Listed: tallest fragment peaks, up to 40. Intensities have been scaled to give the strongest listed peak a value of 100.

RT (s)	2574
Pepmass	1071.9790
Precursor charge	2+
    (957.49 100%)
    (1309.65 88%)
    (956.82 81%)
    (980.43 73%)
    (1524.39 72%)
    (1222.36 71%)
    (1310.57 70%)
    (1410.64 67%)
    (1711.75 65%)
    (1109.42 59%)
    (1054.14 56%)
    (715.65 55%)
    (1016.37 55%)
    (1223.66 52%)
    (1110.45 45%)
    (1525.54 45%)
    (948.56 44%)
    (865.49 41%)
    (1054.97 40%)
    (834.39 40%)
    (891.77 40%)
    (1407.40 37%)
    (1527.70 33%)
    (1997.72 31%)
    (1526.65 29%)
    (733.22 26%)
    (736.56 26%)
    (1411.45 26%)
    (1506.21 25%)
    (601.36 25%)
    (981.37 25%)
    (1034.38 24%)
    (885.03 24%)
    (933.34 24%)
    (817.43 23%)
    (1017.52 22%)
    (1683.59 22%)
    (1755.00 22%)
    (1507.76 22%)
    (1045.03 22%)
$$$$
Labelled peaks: y_6 at 736.56, y_7 +E at 865.49, y_8 +D at 980.43, y_9 +E at 1109.42, y_10 +L at 1222.36, y_11 +S at 1309.65, y_12 +T at 1410.64, y_13 +N at 1524.39, y_16++ +AGE at 891.77, y_17++ +M at 956.82, b_7 at 733.22, b_8 +T at 834.39, b_10 +SL at 1034.38, b_13 +EDE at 1407.40, b_15 +FE at 1683.59, y_13-NH3 at 1507.76, b_6-H2O at 601.36, b_8-NH3 at 817.43, b_10-H2O at 1016.37, y_8 M+1 at 981.37, b_10-H2O M+1 at 1017.52, y_9 M+1 at 1110.45, y_11 M+1 at 1310.57, y_12 M+1 at 1411.45, y_13 M+1 at 1525.54
Call: TEMAGENTSLEDEFEALEK - 99%
Calculated monoisotopic mass: 2141.9311 Da
Bonds covered: 11 of 18
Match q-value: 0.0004
Precursor neutral mass: 2141.943 Da
Termini: one end was not made by the enzyme

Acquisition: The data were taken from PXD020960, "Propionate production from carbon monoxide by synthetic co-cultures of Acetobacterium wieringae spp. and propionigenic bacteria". The study's record names Acetobacterium wieringae and Anaerotignum neopropionicum DSM 3847. Peptides were produced with trypsin as the protease. Mass spectrometer LTQ Orbitrap, fragmentation CID. Low-resolution MS/MS; allow 0.5 m/z on fragment masses.